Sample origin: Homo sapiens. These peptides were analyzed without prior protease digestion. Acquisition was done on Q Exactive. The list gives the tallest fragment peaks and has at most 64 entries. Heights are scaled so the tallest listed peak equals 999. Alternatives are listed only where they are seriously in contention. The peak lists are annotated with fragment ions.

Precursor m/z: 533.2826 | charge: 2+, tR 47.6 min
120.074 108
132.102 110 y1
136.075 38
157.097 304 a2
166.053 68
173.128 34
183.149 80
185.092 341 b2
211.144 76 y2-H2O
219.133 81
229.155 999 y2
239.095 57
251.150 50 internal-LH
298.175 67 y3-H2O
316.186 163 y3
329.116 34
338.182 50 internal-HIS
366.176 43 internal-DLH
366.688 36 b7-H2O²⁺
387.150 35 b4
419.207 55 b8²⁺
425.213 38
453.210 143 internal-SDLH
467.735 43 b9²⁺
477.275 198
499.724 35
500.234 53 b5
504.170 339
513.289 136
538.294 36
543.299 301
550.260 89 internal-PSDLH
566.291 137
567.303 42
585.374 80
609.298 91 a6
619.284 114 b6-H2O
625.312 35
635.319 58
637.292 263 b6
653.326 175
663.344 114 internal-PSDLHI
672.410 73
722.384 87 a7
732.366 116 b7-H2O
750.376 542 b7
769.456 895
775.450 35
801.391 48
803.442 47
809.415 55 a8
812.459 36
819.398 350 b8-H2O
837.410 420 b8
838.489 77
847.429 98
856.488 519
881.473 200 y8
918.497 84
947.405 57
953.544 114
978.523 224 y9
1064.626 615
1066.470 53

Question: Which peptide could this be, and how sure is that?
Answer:
#1 SPSDLHISPL | high, 99%

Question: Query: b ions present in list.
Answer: b2, b4, b5, b6, b7, b8 and b9.

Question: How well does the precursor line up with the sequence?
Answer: m/z calculated: 533.2824. Resulting error: +0.4 ppm.